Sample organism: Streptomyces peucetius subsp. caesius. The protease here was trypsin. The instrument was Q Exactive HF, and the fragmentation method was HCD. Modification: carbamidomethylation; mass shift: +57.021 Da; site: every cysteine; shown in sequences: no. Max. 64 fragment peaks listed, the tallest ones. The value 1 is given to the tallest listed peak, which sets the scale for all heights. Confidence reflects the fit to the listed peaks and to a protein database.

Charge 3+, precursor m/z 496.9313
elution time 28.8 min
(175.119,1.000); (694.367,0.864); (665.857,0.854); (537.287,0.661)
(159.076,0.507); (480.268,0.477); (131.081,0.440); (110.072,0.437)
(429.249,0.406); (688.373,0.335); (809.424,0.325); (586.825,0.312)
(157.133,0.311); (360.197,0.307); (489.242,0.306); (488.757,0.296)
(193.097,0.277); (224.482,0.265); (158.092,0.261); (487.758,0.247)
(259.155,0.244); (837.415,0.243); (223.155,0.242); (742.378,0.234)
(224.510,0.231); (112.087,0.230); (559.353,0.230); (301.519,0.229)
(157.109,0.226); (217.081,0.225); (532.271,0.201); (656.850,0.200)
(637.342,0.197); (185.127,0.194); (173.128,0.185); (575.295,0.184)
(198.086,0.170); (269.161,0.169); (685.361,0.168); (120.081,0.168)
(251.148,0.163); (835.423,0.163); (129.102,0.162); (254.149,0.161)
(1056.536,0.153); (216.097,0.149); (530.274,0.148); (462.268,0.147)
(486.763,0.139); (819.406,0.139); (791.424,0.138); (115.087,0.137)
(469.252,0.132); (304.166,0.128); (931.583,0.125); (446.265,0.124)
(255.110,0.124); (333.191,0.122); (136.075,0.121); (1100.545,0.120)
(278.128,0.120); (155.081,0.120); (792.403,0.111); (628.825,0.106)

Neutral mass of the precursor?
Using (m/z − 1.00728) × 3, the mass is 1487.772 Da.

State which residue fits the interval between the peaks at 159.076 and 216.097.
Gap 57.021: glycine (G), residue mass 57.021.

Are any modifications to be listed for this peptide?
Negative.

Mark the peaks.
{"112.087": "immonium R-NH3", "131.081": "a2+", "157.109": "y1-H2O+", "158.092": "y1-NH3+", "159.076": "b2+", "175.119": "y1+", "198.086": "b3-H2O+", "216.097": "b3+", "217.081": "internal TD", "360.197": "y3+", "429.249": "y7++", "486.763": "y8++", "489.242": "y4+", "537.287": "y9++", "586.825": "y10++", "628.825": "y11-NH3++", "637.342": "y11++", "656.850": "y12-H2O++", "665.857": "y12++", "685.361": "y13-H2O++", "694.367": "y13++", "1056.536": "y9-NH3+"}

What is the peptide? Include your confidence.
1. TGGTVTDRLVEANR (0.99)

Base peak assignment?
The peak at m/z 175.119 comes from y1+, that is, the last residue (R), charge 1+.

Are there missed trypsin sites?
Yes, 1; the enzyme did not cut after R8.

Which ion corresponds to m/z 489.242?
Ion y4+ is the peak at m/z 489.242: the last 4 residues (EANR), charge 1+.

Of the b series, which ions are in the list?
b2 and b3.